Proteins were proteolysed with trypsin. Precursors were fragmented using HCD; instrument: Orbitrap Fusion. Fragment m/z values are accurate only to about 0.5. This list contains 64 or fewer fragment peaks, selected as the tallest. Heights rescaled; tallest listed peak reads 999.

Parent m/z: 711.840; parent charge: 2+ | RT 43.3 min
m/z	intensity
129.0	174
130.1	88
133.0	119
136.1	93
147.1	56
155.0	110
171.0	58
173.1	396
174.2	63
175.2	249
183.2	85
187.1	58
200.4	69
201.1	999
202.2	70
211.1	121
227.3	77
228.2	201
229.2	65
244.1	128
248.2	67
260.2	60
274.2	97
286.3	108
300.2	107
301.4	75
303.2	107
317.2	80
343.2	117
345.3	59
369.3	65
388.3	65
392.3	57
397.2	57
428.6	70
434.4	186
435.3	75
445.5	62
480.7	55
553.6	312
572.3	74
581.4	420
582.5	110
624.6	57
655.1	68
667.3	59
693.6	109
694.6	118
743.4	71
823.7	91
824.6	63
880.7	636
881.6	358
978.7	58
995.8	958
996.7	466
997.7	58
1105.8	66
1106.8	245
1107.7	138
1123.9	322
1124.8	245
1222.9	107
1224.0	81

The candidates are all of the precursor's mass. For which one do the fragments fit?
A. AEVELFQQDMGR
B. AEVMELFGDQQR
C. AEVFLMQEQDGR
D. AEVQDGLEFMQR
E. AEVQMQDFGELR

D
How many b and y ions match? 6 for A, 6 for B, 5 for C, 12 for D and 7 for E.

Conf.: almost certain, 99%
Peak assignments: [(201.1, "b2+"), (995.8, "y8+"), (880.7, "y7+"), (996.7, "y8+ isotope"), (581.4, "y4+"), (173.1, "a2+"), (881.6, "y7+ isotope"), (1123.9, "y9+"), (553.6, "y9-H2O++"), (175.2, "y1+"), (1124.8, "y9+ isotope"), (1106.8, "y9-NH3+"), (434.4, "y3+"), (1107.7, "y9-NH3+ isotope"), (582.5, "y4+ isotope"), (286.3, "y2-NH3+"), (303.2, "y2+"), (1222.9, "y10+"), (300.2, "b3+"), (823.7, "y6+"), (183.2, "b2-H2O+"), (1224.0, "y10+ isotope"), (435.3, "y3+ isotope"), (1105.8, "y9-H2O+"), (978.7, "y8-NH3+")]